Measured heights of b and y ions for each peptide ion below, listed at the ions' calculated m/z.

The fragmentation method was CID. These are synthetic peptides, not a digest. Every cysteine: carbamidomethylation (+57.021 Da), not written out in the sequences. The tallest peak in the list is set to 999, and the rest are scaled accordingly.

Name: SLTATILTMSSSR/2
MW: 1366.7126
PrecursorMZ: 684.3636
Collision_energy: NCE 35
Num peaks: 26
201.123 10 b2
262.151 84 y2
302.171 21 b3
349.183 403 y3
373.208 37 b4
391.197 6 y7(2+)
436.215 635 y4
447.739 11 y8(2+)
474.256 78 b5
498.263 27 y9(2+)
533.782 89 y10(2+)
567.255 555 y5
584.306 157 y11(2+)
587.340 228 b6
668.303 739 y6
700.424 143 b7
781.387 999 y7
801.472 236 b8
894.471 293 y8
932.512 183 b9
995.519 212 y9
1019.544 338 b10
1066.556 85 y10
1106.576 36 b11
1167.604 143 y11
1193.608 25 b12

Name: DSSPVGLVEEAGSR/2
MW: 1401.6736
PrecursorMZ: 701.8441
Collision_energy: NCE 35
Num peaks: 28
203.066 3 b2
262.151 18 y2
290.098 7 b3
319.172 92 y3
374.185 5 y7(2+)
387.151 12 b4
390.210 85 y4
459.238 4 y9(2+)
486.219 75 b5
519.252 112 y5
543.241 38 b6
557.299 999 y11(2+)
600.815 392 y12(2+)
644.331 27 y13(2+)
648.295 333 y6
656.325 272 b7
747.363 623 y7
755.393 187 b8
860.447 89 y8
884.436 77 b9
917.469 351 y9
1013.479 74 b10
1016.537 28 y10
1084.516 93 b11
1113.590 162 y11
1141.537 28 b12
1200.622 12 y12
1228.569 15 b13

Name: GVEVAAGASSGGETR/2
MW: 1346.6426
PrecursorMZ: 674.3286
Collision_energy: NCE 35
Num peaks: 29
276.167 154 y2
286.140 73 b3
347.162 1 y7(2+)
385.208 101 b4
405.209 81 y3
411.191 47 y9(2+)
456.245 229 b5
462.231 185 y4
482.228 28 y11(2+)
519.252 634 y5
527.282 564 b6
531.762 24 y12(2+)
584.304 230 b7
596.284 98 y13(2+)
606.284 585 y6
655.341 643 b8
693.316 790 y7
742.373 430 b9
764.353 351 y8
821.375 999 y9
829.405 198 b10
886.427 109 b11
892.412 589 y10
943.448 86 b12
963.449 319 y11
1062.517 61 y12
1072.491 173 b13
1173.538 56 b14
1191.560 9 y13

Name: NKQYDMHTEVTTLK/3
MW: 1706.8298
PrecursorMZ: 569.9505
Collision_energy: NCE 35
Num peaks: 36
186.106 4 b3(2+)
243.145 46 b2
260.197 19 y2
267.637 7 b4(2+)
281.184 2 y5(2+)
325.151 84 b5(2+)
361.245 25 y3
371.204 47 b3
390.671 13 b6(2+)
396.229 98 y7(2+)
459.200 91 b7(2+)
462.292 40 y4
464.759 72 y8(2+)
509.724 36 b8(2+)
530.279 999 y9(2+)
534.267 32 b4
561.361 351 y5
574.245 4 b9(2+)
587.792 39 y10(2+)
649.294 429 b5
669.324 217 y11(2+)
674.304 18 b11(2+)
690.403 84 y6
724.827 351 b12(2+)
733.353 312 y12(2+)
780.334 60 b6
781.369 66 b13(2+)
791.451 221 y7
797.401 35 y13(2+)
917.393 8 b7
928.510 28 y8
1059.550 6 y9
1147.484 1 b9
1174.577 1 y10
1337.641 1 y11
1347.600 1 b11

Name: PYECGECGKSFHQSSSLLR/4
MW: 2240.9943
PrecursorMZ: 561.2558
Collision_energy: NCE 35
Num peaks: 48
175.119 32 y1
201.147 6 y3(2+)
261.123 182 b2
288.179 80 y5(2+)
288.203 80 y2
309.838 16 y8(3+)
387.872 41 y10(3+)
390.166 115 b3
395.725 67 y7(2+)
401.287 71 y3
449.577 40 y12(3+)
464.254 80 y8(2+)
484.861 138 b12(3+)
488.319 158 y4
502.921 256 y13(3+)
527.547 897 b13(3+)
545.935 156 y14(3+)
550.197 233 b4
564.942 9 y15(3+)
575.351 368 y5
581.304 109 y10(2+)
584.724 23 b10(2+)
585.568 19 b15(3+)
607.218 56 b5
614.579 17 b16(3+)
618.286 587 y16(3+)
645.352 78 y11(2+)
652.273 71 b17(3+)
658.258 62 b11(2+)
661.300 979 y17(3+)
662.383 983 y6
673.862 201 y12(2+)
715.654 842 y18(3+)
726.787 999 b12(2+)
736.261 214 b6
753.878 123 y13(2+)
790.442 169 y7
790.816 169 b13(2+)
818.399 8 y14(2+)
846.910 40 y15(2+)
877.849 7 b15(2+)
896.291 25 b7
921.365 5 b16(2+)
927.501 51 y8
953.313 28 b8
1074.569 3 y9
1161.601 7 y10
1315.508 5 b11

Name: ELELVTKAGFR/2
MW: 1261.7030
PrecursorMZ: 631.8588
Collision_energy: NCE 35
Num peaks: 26
243.134 103 b2
289.674 9 y5(2+)
322.187 32 y2
340.198 21 y6(2+)
372.177 160 b3
379.209 167 y3
389.732 41 y7(2+)
407.239 15 b7(2+)
446.274 214 y8(2+)
450.246 385 y4
471.269 49 b9(2+)
485.261 130 b4
510.795 360 y9(2+)
567.338 195 y10(2+)
578.341 286 y5
584.329 118 b5
679.389 999 y6
685.377 198 b6
778.457 551 y7
813.472 13 b7
884.509 86 b8
891.541 281 y8
941.530 20 b9
1020.584 161 y9
1088.599 42 b10
1133.668 24 y10

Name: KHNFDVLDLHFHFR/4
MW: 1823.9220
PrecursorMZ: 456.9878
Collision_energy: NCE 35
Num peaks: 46
175.119 45 y1
176.429 7 b4(3+)
190.606 20 b3(2+)
230.127 23 y3(2+)
248.463 24 y5(3+)
264.140 31 b4(2+)
266.161 23 b2
285.489 24 b7(3+)
286.157 15 y6(3+)
303.661 31 y4(2+)
321.653 289 b5(2+)
322.187 289 y2
324.500 19 y7(3+)
362.194 205 y8(3+)
371.188 203 b6(2+)
372.190 124 y5(2+)
380.204 39 b3
395.217 49 y9(3+)
407.212 62 b10(3+)
427.730 97 b7(2+)
428.732 999 y6(2+)
482.582 29 y11(3+)
485.243 449 b8(2+)
486.246 446 y7(2+)
501.921 15 b12(3+)
520.597 26 y12(3+)
527.273 22 b4
541.785 57 b9(2+)
542.788 553 y8(2+)
550.944 14 b13(3+)
566.283 69 y13(3+)
592.322 414 y9(2+)
606.315 143 y4
642.299 79 b5
649.836 222 y10(2+)
683.849 22 b11(2+)
723.370 23 y11(2+)
741.368 42 b6
743.374 22 y5
752.378 13 b12(2+)
780.391 5 y12(2+)
854.452 4 b7
856.458 22 y6
969.479 10 b8
971.485 3 y7
1084.569 1 y8

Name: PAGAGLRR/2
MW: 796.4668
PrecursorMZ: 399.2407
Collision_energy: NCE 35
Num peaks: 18
169.097 311 b2
175.119 912 y1
226.119 364 b3
251.166 58 y4(2+)
286.685 292 y5(2+)
297.156 304 b4
312.185 113 b7(2+)
315.196 605 y6(2+)
331.220 81 y2
350.714 659 y7(2+)
354.177 210 b5
444.304 106 y3
467.261 138 b6
501.326 281 y4
572.363 172 y5
623.362 999 b7
629.384 342 y6
700.421 170 y7

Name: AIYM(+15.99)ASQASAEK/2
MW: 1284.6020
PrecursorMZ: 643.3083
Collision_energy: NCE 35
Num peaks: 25
185.128 5 b2
276.155 21 y2
317.164 1 y6(2+)
347.193 49 y3
348.192 43 b3
396.198 1 y8(2+)
434.225 128 y4
469.716 18 y9(2+)
495.227 58 b4
505.262 96 y5
551.248 999 y10(2+)
566.264 95 b5
607.790 26 y11(2+)
633.320 41 y6
653.296 16 b6
720.352 214 y7
781.355 39 b7
791.389 251 y8
852.392 75 b8
938.425 118 y9
939.424 70 b9
1010.461 17 b10
1101.488 114 y10
1139.504 40 b11
1214.572 1 y11

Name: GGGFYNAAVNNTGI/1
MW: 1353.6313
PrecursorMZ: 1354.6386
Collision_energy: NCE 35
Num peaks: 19
404.214 16 y4
482.203 23 b5
518.257 41 y5
596.246 33 b6
617.325 106 y6
667.283 131 b7
688.362 239 y7
738.321 241 b8
759.400 163 y8
837.389 999 b9
873.442 185 y9
951.432 323 b10
1036.506 122 y10
1065.475 315 b11
1166.522 625 b12
1183.574 39 y11
1223.544 269 b13
1240.596 101 y12
1297.617 4 y13

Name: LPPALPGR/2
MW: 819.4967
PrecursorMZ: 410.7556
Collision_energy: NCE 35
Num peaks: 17
175.119 9 y1
211.144 275 b2
221.642 2 y4(2+)
232.140 2 y2
257.161 1 y5(2+)
305.687 288 y6(2+)
308.197 13 b3
329.193 40 y3
354.214 542 y7(2+)
379.234 31 b4
442.277 29 y4
492.318 34 b5
513.314 24 y5
589.371 3 b6
610.367 999 y6
646.392 5 b7
707.420 9 y7

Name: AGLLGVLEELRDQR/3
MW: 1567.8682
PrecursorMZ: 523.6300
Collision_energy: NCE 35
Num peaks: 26
175.119 2 y1
242.150 172 b3
287.656 6 y4(2+)
303.178 97 y2
344.198 20 y5(2+)
355.234 157 b4
408.720 30 y6(2+)
412.255 39 b5
418.204 6 y3
473.241 70 y7(2+)
511.324 63 b6
576.343 9 b11(2+)
579.317 187 y9(2+)
607.828 999 y10(2+)
624.408 41 b7
633.856 73 b12(2+)
664.370 668 y11(2+)
687.390 1 y5
697.886 1 b13(2+)
720.912 97 y12(2+)
749.423 88 y13(2+)
753.451 10 b8
816.432 1 y6
882.493 5 b9
945.475 1 y7
995.577 3 b10

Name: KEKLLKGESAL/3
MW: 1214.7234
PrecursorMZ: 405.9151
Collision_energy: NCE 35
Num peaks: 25
132.102 78 y1
193.624 1 b3(2+)
203.139 10 y2
250.166 1 b4(2+)
258.145 2 b2
290.171 1 y3
302.669 1 y6(2+)
306.708 3 b5(2+)
359.211 1 y7(2+)
370.755 6 b6(2+)
386.240 7 b3
399.266 1 b7(2+)
415.753 2 y8(2+)
419.214 1 y4
463.787 19 b8(2+)
479.800 1 y9(2+)
499.324 12 b4
507.303 46 b9(2+)
542.822 999 b10(2+)
604.330 6 y6
612.408 10 b5
717.414 1 y7
740.503 1 b6
926.567 1 b8
958.593 1 y9

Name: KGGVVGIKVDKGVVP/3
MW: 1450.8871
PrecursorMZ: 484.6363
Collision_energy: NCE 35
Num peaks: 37
186.124 2 b2
215.139 26 y2
221.145 1 b5(2+)
243.145 1 b3
249.655 3 b6(2+)
306.197 3 b7(2+)
307.679 1 y6(2+)
314.207 3 y3
342.214 13 b4
357.213 5 y7(2+)
370.245 5 b8(2+)
371.229 8 y4
419.779 34 b9(2+)
421.261 14 y8(2+)
477.293 20 b10(2+)
498.303 26 b6
499.324 40 y5
506.314 4 y10(2+)
541.340 33 b11(2+)
569.851 11 b12(2+)
605.382 76 y12(2+)
611.388 97 b7
614.351 13 y6
619.385 159 b13(2+)
633.893 18 y13(2+)
662.403 160 y14(2+)
668.919 999 b14(2+)
713.419 30 y7
739.482 17 b8
838.551 4 b9
841.514 5 y8
953.578 11 b10
954.598 6 y9
1011.620 2 y10
1081.673 3 b11
1110.688 3 y11
1209.757 11 y12